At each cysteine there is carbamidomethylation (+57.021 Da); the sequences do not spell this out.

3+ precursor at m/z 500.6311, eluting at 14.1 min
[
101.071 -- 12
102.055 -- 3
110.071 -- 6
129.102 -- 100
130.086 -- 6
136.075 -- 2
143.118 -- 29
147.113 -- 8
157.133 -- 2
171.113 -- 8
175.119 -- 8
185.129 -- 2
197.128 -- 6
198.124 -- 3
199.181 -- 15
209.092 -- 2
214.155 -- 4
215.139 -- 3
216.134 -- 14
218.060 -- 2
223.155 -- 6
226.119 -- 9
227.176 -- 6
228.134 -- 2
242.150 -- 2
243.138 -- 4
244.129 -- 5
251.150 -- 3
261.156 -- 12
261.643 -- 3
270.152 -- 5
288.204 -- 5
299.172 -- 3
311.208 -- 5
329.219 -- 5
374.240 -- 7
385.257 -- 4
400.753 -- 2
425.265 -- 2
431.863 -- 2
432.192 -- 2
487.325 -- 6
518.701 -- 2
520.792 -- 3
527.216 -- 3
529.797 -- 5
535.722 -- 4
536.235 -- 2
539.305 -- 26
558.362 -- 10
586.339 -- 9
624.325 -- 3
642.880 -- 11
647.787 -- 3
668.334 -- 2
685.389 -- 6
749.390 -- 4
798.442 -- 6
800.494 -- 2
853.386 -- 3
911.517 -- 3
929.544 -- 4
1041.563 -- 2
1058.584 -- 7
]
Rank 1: SKLLEENKAILNK (99%)
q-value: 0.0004 | Protein match: DNA polymerase alpha-binding protein (CTF4, Q01454) | Position in protein: 784-796
Fragment ions:
ion	m/z
Imm-E	102.055
y1-18	129.102
y1-17	130.086
y1	147.113
b2-18	198.124
b2	216.134
y2-17	244.129
y2	261.156
b3-18	311.208
b3	329.219
y3	374.240
y7(2+)	400.753
y4	487.325
y9-18(2+)	520.792
y9(2+)	529.797
y5	558.362
y10(2+)	586.339
y11(2+)	642.880
y7	800.494
y8	929.544
y9-17	1041.563
y9	1058.584

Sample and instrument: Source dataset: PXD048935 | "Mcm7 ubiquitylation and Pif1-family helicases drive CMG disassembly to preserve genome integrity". Material from Saccharomyces cerevisiae was analysed. The sample: strain: W303 background; material: cell extract immunoprecipitate; time: mid S-phase; extract: IgG immunoprecipitation, gel lane cut into 40 slices. Protease used: trypsin. Mass spectrometer: Orbitrap Exploris 480.